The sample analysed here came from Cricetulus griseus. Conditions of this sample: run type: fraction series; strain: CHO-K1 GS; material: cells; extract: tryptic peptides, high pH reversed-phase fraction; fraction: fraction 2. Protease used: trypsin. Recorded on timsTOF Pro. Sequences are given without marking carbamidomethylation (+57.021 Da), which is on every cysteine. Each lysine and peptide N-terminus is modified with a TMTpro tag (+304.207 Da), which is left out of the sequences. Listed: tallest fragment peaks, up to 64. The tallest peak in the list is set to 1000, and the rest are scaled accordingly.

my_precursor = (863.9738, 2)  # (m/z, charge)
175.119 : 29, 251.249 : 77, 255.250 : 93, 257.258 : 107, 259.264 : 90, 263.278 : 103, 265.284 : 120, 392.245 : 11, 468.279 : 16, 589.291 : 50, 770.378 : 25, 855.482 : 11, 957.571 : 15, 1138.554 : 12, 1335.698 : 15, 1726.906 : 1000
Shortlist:
1) SPQQVLPTPDGQR, 90%
Elemental formula: C68[13C]7H124N20[15N]2O24 | Theoretical neutral mass: 1725.9334 Da | Mass error: -0.2 ppm | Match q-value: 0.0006 | Neutral mass: 1725.933 Da | Order taken from the database: P2-L6, P7-Q12
Identified fragments: y1 (175.119) | b1 (392.245) | y7 (770.378) | b6 (957.571) | y12 (1335.698)